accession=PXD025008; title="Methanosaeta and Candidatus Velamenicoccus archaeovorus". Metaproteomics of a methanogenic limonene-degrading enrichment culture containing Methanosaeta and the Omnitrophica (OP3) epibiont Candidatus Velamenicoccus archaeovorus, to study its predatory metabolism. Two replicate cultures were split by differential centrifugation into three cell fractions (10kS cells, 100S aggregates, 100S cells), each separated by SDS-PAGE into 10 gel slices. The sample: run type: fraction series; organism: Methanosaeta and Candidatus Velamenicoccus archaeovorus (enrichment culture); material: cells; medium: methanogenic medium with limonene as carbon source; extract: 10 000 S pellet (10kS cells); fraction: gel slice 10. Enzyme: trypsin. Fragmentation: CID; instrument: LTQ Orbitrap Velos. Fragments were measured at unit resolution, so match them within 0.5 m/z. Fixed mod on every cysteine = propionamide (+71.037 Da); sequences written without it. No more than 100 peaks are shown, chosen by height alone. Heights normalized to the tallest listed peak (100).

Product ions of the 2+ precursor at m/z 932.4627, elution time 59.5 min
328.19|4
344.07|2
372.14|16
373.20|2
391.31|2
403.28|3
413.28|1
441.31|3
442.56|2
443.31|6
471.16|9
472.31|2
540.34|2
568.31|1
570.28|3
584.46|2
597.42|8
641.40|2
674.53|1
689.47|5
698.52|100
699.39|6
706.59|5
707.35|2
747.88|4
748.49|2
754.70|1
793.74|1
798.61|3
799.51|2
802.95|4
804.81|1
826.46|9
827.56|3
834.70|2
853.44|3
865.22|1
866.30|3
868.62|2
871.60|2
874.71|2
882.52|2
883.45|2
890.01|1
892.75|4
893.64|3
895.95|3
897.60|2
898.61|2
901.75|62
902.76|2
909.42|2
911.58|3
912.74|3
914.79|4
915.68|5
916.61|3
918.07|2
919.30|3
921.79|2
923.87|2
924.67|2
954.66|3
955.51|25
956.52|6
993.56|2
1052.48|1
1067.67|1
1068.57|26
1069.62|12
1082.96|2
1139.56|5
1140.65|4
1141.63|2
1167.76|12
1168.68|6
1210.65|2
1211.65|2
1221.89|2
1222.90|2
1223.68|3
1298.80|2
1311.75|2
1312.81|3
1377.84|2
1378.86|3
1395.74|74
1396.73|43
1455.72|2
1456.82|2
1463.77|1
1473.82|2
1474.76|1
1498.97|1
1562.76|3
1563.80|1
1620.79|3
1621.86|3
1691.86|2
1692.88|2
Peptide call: IFYETAGEAQLSYFPK
How sure: 90%
Other candidates: n/a
Calculated monoisotopic mass: 1862.9091 Da; Precursor mass error: +1.0 ppm; Intensity explained: 5%; Backbone bonds with an ion: 5 of 15; Precursor neutral mass: 1862.911 Da
Peak labels: 641.40 (y5) | 882.52 (y7) | 1139.56 (y10) | 570.28 (y10++) | 911.58 (b8) | 1223.68 (b11) | 1620.79 (b14) | 883.45 (a8) | 1140.65 (y10 isotope) | 1621.86 (b14 isotope)